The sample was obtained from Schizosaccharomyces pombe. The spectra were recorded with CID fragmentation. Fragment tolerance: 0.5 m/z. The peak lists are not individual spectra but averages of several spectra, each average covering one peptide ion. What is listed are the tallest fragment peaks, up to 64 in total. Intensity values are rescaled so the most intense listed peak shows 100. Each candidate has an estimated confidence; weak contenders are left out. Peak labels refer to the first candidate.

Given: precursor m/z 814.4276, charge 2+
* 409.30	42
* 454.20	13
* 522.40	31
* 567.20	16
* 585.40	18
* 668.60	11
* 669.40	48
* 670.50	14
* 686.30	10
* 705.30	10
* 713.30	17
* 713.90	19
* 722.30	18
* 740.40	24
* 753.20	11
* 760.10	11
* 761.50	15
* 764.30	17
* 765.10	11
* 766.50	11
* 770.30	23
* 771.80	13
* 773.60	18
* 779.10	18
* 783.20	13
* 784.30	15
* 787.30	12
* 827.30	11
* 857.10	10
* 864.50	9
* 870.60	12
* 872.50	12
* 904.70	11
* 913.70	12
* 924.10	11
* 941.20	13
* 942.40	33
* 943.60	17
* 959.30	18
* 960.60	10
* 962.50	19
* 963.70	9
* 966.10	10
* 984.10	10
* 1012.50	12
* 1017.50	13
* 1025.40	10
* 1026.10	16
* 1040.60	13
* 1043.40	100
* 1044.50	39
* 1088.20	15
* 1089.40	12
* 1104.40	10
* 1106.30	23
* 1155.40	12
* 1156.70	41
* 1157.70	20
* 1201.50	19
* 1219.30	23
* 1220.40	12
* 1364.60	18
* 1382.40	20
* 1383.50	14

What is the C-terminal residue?
That is arginine (R).

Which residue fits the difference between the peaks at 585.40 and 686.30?
The separation is 100.90, consistent with threonine (T) at residue mass 101.05.

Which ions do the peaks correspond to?
409.30	y3
669.40	y5
740.40	y6
827.30	y7
942.40	y8
1043.40	y9
1156.70	y10
779.10	y13^2+
585.40	b5
686.30	b6
959.30	b9
454.20	b4-18
567.20	b5-18
1201.50	b11-18
1364.60	b12-18
522.40	y4 or y9^2+
722.30	y6-18 or y12^2+
670.50	y5 iso1
943.60	y8 iso1
1044.50	y9 iso1
1157.70	y10 iso1

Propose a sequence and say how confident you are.
ALTWITDSAFLYAR
ID confidence: 0.99
Other possibilities: n/a

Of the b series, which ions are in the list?
b5, b6 and b9.

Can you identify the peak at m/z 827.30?
The peak at m/z 827.30 belongs to y7, i.e. the last 7 residues (SAFLYAR), charge 1+.

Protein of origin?
Dipeptidyl-peptidase 5 (SPBC1711.12, Q9P778), residues 87 to 100.

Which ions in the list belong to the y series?
y3, y5, y6, y7, y8, y9, y10 and y13.